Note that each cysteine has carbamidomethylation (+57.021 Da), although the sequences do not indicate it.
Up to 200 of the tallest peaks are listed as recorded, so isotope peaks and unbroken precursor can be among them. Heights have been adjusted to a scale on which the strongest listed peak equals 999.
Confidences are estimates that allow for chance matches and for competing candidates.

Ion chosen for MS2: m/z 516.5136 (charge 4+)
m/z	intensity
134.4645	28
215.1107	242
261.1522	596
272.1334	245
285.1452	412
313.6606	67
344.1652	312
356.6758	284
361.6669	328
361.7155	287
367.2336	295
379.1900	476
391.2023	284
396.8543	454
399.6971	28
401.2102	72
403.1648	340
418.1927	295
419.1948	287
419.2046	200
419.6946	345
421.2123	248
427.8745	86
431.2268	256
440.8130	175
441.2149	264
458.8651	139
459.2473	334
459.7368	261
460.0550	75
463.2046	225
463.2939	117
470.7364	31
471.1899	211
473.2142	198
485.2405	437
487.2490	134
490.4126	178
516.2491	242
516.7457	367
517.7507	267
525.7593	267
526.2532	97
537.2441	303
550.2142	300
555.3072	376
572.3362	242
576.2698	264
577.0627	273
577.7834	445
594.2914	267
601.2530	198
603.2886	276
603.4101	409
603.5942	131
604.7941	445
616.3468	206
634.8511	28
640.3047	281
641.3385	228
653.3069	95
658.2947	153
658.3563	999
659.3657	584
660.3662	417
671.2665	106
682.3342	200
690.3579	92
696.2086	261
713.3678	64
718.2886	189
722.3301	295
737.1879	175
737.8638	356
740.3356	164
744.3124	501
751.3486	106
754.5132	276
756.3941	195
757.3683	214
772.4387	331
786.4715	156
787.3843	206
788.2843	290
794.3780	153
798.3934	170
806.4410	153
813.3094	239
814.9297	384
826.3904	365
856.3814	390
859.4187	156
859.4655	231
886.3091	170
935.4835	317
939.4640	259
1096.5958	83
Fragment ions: 658.3563 y5 | 1096.5958 y9 | 272.1334 b2 | 419.2046 b3 | 653.3069 b5 | 740.3356 b6 | 603.2886 b10^2 | 344.1652 y2-NH3 | 441.2149 y3-NH3 | 641.3385 y5-NH3 | 722.3301 b6-H2O | 361.6669 b6-H2O^2 | 525.7593 b9-H2O^2 | 526.2532 b9-NH3^2 | 594.2914 b10-H2O^2 | 737.8638 b13-H2O^2 | 391.2023 a3 | 659.3657 y5 13C | 660.3662 y5 13C2
Best candidate: DRFPHSNLTHSLSLPWR - 50%
Measured neutral mass: 2062.025 Da

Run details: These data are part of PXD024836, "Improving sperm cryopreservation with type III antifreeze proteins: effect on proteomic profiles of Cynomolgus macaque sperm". Experimental condition: organism: Macaca fascicularis; material: sperm. The peptides result from digestion with trypsin. Instrument | timsTOF Pro.